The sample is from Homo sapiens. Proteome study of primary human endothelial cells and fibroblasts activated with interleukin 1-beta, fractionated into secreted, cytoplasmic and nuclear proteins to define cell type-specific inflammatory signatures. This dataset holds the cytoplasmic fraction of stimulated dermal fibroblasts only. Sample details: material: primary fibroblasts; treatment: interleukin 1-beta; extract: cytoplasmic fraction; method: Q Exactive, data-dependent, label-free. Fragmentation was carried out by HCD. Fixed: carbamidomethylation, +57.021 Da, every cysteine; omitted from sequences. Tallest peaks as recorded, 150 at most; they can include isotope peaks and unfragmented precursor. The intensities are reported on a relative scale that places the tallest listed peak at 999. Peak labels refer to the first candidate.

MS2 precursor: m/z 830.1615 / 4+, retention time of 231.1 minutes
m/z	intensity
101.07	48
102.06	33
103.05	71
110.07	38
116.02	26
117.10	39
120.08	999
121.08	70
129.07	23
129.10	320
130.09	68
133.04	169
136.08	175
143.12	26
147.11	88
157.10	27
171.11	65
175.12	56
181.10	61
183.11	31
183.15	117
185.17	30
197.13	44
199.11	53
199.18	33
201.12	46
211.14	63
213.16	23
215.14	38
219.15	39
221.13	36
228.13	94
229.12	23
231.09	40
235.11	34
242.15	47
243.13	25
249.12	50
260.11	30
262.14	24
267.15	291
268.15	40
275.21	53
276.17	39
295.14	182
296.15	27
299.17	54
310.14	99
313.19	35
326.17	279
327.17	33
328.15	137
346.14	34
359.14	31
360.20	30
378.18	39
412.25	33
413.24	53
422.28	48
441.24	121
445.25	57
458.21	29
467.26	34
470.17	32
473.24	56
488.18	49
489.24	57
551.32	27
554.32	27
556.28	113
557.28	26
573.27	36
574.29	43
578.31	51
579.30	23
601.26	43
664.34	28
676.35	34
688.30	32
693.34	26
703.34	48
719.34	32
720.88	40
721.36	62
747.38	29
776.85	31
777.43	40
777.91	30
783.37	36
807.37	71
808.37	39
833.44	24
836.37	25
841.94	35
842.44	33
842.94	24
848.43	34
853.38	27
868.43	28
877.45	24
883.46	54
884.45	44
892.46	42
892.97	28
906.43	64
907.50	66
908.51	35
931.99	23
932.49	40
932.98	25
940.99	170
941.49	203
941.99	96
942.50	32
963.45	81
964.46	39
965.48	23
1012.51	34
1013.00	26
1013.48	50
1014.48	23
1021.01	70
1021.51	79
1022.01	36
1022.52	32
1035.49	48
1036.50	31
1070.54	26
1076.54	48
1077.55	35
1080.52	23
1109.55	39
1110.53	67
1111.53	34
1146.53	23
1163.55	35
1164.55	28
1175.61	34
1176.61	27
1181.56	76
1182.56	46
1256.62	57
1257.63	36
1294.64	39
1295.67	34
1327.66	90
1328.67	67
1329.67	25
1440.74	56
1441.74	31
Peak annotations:
| m/z | ion |
|---|---|
| 147.11 | y1 |
| 275.21 | y2 |
| 422.28 | y3 |
| 551.32 | y4 |
| 907.50 | y7 |
| 1109.55 | y9 |
| 1256.62 | y10 |
| 1327.66 | y11 |
| 664.34 | y11++ |
| 1440.74 | y12 |
| 720.88 | y12++ |
| 777.43 | y13++ |
| 841.94 | y14++ |
| 892.46 | y15++ |
| 940.99 | y16++ |
| 1021.01 | y17++ |
| 1070.54 | y18++ |
| 295.14 | b2 |
| 458.21 | b3 |
| 783.37 | b6 |
| 129.10 | y1-H2O |
| 130.09 | y1-NH3 |
| 445.25 | y7-H2O++ |
| 833.44 | y14-NH3++ |
| 883.46 | y15-H2O++ |
| 931.99 | y16-H2O++ |
| 932.49 | y16-NH3++ |
| 1012.51 | y17-NH3++ |
| 1013.48 | b8-H2O |
| 267.15 | a2 |
| 171.11 | internal PT-CO |
| 181.10 | internal PT-H2O |
| 183.15 | internal PL-CO |
| 199.11 | internal PT |
| 201.12 | internal LD-CO |
| 211.14 | internal PL |
| 215.14 | internal EI-CO |
| 221.13 | internal FT-CO |
| 229.12 | internal LD |
| 235.11 | internal FS |
| 243.13 | internal EI |
| 249.12 | internal FT |
| 260.11 | internal VC |
| 276.17 | internal FK |
| 310.14 | internal PTE-H2O |
| 326.17 | internal PLD |
| 328.15 | internal PTE |
| 359.14 | internal CPT |
| 441.24 | internal PTEI |
| 473.24 | internal PLDF |
| 488.18 | internal CPTE |
| 489.24 | internal YPLD |
| 554.32 | internal PTEII |
| 574.29 | internal PLDFT |
| 102.06 | E immonium |
| 120.08 | F immonium |
| 133.04 | C(cam) immonium |
| 136.08 | Y immonium |
| 121.08 | F immonium isotope |
| 268.15 | a2 isotope |
| 296.15 | b2 isotope |
| 327.17 | internal PLD isotope |
| 842.44 | y14++ isotope |
| 842.94 | y14++ 2nd isotope |
| 892.97 | y15++ isotope |
| 908.51 | y7 isotope |
| 941.49 | y16++ isotope |
| 941.99 | y16++ 2nd isotope |
| 942.50 | y16++ 3rd isotope |
| 1013.00 | y17-NH3++ isotope |
| 1021.51 | y17++ isotope |
| 1022.01 | y17++ 2nd isotope |
| 1257.63 | y10 isotope |
| 1328.67 | y11 isotope |
| 1329.67 | y11 2nd isotope |
| 1441.74 | y12 isotope |
Potential peptides:
1) FFYPLDFTFVCPTEIIAFSDRAEEFKK [firm]
Chemical formula: C159H225N33O43S
Monoisotopic mass: 3316.6155 Da
Mass error: +0.4 ppm
Bond coverage: 18 of 26
Protein match: Peroxiredoxin-1 (PRDX1, Q06830)
Organism: Homo sapiens
Neutral mass: 3316.617 Da
Order not shown by the fragments: P4-D6, F7-F9, S19-D20, R21-E23